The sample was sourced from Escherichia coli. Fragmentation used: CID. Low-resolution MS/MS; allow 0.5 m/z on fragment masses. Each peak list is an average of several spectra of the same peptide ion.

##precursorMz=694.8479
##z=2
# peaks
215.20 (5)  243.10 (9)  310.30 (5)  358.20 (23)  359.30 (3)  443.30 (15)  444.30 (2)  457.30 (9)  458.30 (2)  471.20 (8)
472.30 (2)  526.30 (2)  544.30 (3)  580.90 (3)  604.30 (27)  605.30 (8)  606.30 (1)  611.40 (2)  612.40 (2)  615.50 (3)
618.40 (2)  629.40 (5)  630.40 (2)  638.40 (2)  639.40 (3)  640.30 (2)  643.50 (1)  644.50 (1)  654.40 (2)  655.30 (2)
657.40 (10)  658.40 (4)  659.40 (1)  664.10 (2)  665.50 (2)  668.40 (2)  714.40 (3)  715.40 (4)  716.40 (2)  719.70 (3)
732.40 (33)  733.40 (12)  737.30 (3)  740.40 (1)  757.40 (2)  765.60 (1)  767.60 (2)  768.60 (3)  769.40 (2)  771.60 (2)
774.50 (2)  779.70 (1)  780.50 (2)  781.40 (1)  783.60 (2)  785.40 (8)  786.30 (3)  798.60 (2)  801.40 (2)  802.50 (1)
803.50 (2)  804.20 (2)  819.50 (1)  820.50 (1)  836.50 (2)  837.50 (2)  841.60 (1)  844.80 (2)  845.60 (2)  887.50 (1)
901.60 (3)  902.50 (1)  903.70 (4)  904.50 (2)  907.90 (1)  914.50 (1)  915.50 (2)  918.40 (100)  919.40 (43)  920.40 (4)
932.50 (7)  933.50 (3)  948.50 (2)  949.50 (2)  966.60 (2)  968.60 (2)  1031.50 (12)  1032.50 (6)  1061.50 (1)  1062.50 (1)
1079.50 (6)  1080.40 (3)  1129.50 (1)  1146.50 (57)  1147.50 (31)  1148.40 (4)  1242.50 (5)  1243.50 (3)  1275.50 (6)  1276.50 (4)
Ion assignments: y2 310.30; y3 457.30; y4 604.30; y5 732.40; y6 918.40; y7 1031.50; y8 1146.50; y9 1275.50; b2 243.10; b3 358.20; b4 471.20; b5 657.40; b6 785.40; b7 932.50; b8 1079.50; b9 1242.50; y5-NH3 715.40; b5-H2O 639.40; a2 215.20; a4 443.30; a6 757.40; b3 isotope 359.30; y3 isotope 458.30; b4 isotope 472.30; y4 isotope 605.30; b5 isotope 658.40; y5-NH3 isotope 716.40; y5 isotope 733.40; b6 isotope 786.30; y6 isotope 919.40; b7 isotope 933.50; y7 isotope 1032.50; b8 isotope 1080.40; y8 isotope 1147.50; b9 isotope 1243.50; y9 isotope 1276.50
Proposed sequence: IEDIWQFFYK
Reliability: almost certain, 99%
Could also be: -
Mods: none
Backbone bonds with an ion: 9 of 9
Organism: Escherichia coli
Stretches of unproven order: none